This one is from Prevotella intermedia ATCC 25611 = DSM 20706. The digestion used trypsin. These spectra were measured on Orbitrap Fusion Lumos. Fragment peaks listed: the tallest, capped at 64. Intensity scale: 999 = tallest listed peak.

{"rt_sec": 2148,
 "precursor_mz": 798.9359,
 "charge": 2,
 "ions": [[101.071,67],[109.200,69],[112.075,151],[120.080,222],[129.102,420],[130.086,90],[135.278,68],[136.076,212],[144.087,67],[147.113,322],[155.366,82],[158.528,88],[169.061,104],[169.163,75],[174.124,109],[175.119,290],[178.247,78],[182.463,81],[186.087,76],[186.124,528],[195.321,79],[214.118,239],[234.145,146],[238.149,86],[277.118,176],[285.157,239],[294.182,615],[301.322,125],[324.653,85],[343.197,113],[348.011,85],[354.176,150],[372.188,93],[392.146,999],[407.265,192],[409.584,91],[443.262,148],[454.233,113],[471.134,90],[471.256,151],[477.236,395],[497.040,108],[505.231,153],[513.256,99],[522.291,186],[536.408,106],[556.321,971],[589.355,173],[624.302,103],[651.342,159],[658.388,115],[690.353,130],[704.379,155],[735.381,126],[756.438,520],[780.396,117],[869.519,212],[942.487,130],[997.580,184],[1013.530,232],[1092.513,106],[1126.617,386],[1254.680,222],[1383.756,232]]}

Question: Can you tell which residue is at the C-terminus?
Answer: Lysine [K].

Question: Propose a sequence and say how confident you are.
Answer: NVTGVIATHDLELSK, probability 99%

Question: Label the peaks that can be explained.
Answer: 129.102 is y1-H2O, 130.086 is y1-NH3, 147.113 is y1, 186.124 is a2, 214.118 is b2, 234.145 is y2, 354.176 is b4-H2O, 372.188 is b4, 443.262 is a5, 454.233 is b5-NH3, 471.256 is b5, 589.355 is y5, 704.379 is y6, 942.487 is y8, 1013.530 is y9, 1126.617 is y10, 1383.756 is y13